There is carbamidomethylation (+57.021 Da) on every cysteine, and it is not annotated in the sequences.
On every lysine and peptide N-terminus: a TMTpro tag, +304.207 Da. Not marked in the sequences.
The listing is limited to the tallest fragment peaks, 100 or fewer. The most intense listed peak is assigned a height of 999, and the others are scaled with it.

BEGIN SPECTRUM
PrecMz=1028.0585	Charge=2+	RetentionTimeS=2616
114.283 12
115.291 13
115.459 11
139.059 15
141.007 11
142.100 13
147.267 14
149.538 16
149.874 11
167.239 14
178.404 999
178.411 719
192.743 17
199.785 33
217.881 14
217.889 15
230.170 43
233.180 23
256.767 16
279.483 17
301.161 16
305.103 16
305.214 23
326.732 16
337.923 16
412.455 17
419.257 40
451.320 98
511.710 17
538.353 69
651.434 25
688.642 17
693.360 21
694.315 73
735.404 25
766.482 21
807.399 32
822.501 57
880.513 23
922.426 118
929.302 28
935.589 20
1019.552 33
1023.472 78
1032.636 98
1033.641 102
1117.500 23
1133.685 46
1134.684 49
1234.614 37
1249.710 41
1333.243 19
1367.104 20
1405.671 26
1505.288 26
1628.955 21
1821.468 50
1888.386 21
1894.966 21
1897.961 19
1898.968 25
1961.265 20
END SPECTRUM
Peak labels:
  451.320 y(1) +K
  538.353 y(2) +S
  651.434 y(3) +L
  822.501 y(5) +GN
  935.589 y(6) +L
  1032.636 y(7) +P
  1133.685 y(8) +T
  419.257 b(1) +N
  694.315 b(3) +CD
  807.399 b(4) +I
  922.426 b(5) +D
  1023.472 b(6) +T
  305.214 intact tag
  1033.641 y(7) iso1
  1134.684 y(8) iso1
Proposed peptide: NCDIDTPLGNLSK (confidence 0.99)
Mods: only the fixed ones
Error: +3.0 ppm
Share of listed intensity explained: 26%
Protein: DNA replication ATP-dependent helicase/nuclease DNA2 (DNA2, P51530)
Taxon: Homo sapiens
Stretches of unproven order: C2-D3, G9-N10

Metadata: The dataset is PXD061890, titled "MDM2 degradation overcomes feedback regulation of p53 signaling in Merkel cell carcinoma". The origin of the sample is Homo sapiens. Peptides were generated by digestion with trypsin. Acquisition: HCD on Orbitrap Fusion Lumos.